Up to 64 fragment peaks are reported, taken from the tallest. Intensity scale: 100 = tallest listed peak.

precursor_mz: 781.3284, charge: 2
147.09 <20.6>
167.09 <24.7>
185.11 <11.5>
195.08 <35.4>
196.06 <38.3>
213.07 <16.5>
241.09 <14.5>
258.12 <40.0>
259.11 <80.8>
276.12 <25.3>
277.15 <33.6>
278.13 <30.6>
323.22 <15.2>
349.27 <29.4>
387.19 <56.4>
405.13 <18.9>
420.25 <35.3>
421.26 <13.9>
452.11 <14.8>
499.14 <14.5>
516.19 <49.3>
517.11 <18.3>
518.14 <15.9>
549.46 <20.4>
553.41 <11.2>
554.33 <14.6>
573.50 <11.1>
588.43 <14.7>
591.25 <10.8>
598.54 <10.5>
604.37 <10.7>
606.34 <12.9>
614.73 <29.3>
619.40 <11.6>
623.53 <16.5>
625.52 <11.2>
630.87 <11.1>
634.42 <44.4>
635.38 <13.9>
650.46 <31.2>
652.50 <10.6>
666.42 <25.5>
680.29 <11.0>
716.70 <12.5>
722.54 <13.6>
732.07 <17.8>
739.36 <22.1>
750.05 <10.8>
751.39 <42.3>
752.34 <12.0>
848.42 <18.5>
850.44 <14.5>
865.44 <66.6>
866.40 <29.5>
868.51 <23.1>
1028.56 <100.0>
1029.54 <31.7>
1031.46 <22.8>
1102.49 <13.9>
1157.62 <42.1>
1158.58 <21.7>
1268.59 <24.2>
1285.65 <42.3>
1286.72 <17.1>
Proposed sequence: EM[Oxidation]QEYNTTEAAMK
Certainty: very strong, 99%
Modifications: oxidation on M2
Precursor mass error: -0.9 ppm
Explained intensity: 55%
Backbone bonds with an ion: 10 of 12
Protein's organism: Ruminiclostridium cellulolyticum
Precursor neutral mass: 1560.642 Da
Stretches of unproven order: E1-M2, A11-M12
Assignments:
147.09 <20.6> "y1"
167.09 <24.7> "?"
185.11 <11.5> "?"
195.08 <35.4> "?"
196.06 <38.3> "?"
213.07 <16.5> "?"
241.09 <14.5> "?"
258.12 <40.0> "?"
259.11 <80.8> "b2-H2O"
276.12 <25.3> "?"
277.15 <33.6> "b2"
278.13 <30.6> "?"
323.22 <15.2> "?"
349.27 <29.4> "y3"
387.19 <56.4> "b3-H2O"
405.13 <18.9> "b3"
420.25 <35.3> "y4"
421.26 <13.9> "y4 isotope"
452.11 <14.8> "?"
499.14 <14.5> "?"
516.19 <49.3> "b4-H2O"
517.11 <18.3> "b4-H2O isotope"
518.14 <15.9> "?"
549.46 <20.4> "y5"
553.41 <11.2> "?"
554.33 <14.6> "?"
573.50 <11.1> "?"
588.43 <14.7> "?"
591.25 <10.8> "?"
598.54 <10.5> "?"
604.37 <10.7> "?"
606.34 <12.9> "?"
614.73 <29.3> "?"
619.40 <11.6> "?"
623.53 <16.5> "?"
625.52 <11.2> "?"
630.87 <11.1> "?"
634.42 <44.4> "?"
635.38 <13.9> "?"
650.46 <31.2> "y6"
652.50 <10.6> "?"
666.42 <25.5> "?"
680.29 <11.0> "b5-NH3"
716.70 <12.5> "?"
722.54 <13.6> "?"
732.07 <17.8> "?"
739.36 <22.1> "?"
750.05 <10.8> "?"
751.39 <42.3> "y7"
752.34 <12.0> "y7 isotope"
848.42 <18.5> "y8-NH3"
850.44 <14.5> "?"
865.44 <66.6> "y8"
866.40 <29.5> "y8 isotope"
868.51 <23.1> "?"
1028.56 <100.0> "y9"
1029.54 <31.7> "y9 isotope"
1031.46 <22.8> "?"
1102.49 <13.9> "?"
1157.62 <42.1> "y10"
1158.58 <21.7> "y10 isotope"
1268.59 <24.2> "y11-NH3"
1285.65 <42.3> "y11"
1286.72 <17.1> "y11 isotope"

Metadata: Sample conditions: organism: Ruminiclostridium cellulolyticum + Desulfovibrio vulgaris + Methanospirillum hungatei + Methanosaeta concilii; strain: H10 + Hildenborough + JF-1 + GP6; material: cells (quad-culture cell pellet); medium: modified VM medium with 10 g/L cellulose. Enzyme: trypsin. Precursors were fragmented using HCD; instrument: LTQ Orbitrap Elite. The fragment scans are low resolution (about ±0.5 m/z).